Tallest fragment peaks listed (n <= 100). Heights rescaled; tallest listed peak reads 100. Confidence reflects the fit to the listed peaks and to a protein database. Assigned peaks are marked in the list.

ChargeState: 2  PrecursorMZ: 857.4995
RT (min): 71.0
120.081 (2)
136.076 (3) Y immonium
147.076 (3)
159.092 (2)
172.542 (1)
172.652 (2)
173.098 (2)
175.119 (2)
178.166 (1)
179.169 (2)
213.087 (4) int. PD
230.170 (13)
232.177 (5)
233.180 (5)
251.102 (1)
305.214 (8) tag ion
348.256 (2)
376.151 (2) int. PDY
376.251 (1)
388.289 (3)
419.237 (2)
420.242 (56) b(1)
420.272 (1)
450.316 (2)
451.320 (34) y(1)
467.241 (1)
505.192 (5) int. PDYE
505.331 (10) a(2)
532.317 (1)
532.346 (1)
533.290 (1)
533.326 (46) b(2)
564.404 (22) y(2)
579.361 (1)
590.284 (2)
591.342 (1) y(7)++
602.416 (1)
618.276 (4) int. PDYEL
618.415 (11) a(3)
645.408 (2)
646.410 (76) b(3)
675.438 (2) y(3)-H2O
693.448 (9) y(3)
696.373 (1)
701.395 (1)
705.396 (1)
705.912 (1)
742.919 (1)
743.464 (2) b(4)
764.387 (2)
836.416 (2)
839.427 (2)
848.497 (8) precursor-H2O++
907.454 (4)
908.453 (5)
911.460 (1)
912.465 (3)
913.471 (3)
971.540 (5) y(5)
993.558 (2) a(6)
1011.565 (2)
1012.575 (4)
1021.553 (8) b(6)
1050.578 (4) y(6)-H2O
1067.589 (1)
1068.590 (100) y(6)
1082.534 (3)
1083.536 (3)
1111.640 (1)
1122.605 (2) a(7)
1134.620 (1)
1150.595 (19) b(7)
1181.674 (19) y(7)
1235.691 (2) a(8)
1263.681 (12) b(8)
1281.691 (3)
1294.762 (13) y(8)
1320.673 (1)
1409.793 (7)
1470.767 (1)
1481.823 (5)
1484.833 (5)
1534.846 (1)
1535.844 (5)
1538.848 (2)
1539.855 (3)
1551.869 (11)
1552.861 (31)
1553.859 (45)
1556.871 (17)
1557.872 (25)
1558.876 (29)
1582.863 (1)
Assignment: (tmtpro)-DILPDYELK(tmtpro) 0.99
Mods: a TMTpro tag on the N-terminus and a TMTpro tag on K9
Formula: C67[13C]14H130N12[15N]4O23
Calculated mass: 1712.9846 Da
Precursor mass error: -0.1 ppm
Intensity explained: 62%
Source protein: Gamma-aminobutyric acid type B receptor subunit 1 (Gabbr1, Q9WV18)
Protein's organism: Mus musculus
Observed mass: 1712.984 Da
Residues whose order the peaks leave open: D5-Y6

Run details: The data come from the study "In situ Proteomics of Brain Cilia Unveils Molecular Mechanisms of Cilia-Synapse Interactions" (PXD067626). The sample was prepared from Mus musculus. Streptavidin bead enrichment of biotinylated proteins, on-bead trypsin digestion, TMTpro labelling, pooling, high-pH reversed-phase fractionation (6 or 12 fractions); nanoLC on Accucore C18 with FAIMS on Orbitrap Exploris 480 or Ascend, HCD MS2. The sample: extract: streptavidin-enriched biotinylated proteins; fraction: fraction 5. Proteins were digested with trypsin. Which fragmentation method? HCD.